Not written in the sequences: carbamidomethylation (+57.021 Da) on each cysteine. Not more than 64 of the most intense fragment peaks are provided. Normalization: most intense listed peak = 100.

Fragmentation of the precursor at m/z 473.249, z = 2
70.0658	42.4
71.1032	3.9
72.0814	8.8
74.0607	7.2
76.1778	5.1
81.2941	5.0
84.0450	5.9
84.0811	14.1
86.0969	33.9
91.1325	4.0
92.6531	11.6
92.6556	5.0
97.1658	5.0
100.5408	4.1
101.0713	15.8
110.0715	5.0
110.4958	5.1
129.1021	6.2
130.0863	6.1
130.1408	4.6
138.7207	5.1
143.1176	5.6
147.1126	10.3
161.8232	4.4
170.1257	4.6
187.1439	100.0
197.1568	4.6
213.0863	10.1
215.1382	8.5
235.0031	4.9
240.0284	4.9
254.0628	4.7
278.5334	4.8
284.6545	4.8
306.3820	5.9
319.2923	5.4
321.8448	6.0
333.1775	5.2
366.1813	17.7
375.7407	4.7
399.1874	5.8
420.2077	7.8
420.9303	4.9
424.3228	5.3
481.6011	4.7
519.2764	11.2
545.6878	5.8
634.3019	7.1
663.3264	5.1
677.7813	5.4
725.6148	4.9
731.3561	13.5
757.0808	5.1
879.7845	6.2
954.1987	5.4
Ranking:
1. TIPDVSADK (99%)
Elemental formula: C40H68N10O16; Calculated monoisotopic mass: 944.4815 Da; Share of listed intensity explained: 61%; Backbone bonds with an ion: 6 of 8; Taxon: Sparus aurata; Neutral mass: 944.483 Da; Order not fixed by the main ion series: T1-I2, A7-D8
Annotated peaks: 70.0658 is Imm-P | 72.0814 is Imm-V | 74.0607 is a1 | 84.0811 is Imm-K-NH3 | 86.0969 is Imm-L/I | 129.1021 is y1-H2O | 130.0863 is y1-NH3 | 147.1126 is y1 | 187.1439 is a2 | 213.0863 is PD internal | 215.1382 is b2 | 333.1775 is y3 | 366.1813 is y7 2+ | 399.1874 is PDVS internal | 420.2077 is y4 | 519.2764 is y5 | 634.3019 is y6 | 731.3561 is y7

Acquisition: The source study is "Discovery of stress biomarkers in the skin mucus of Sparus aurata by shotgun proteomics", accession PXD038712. The sample is from Sparus aurata. Proteins were cut into peptides with trypsin. Spectra from Q Exactive.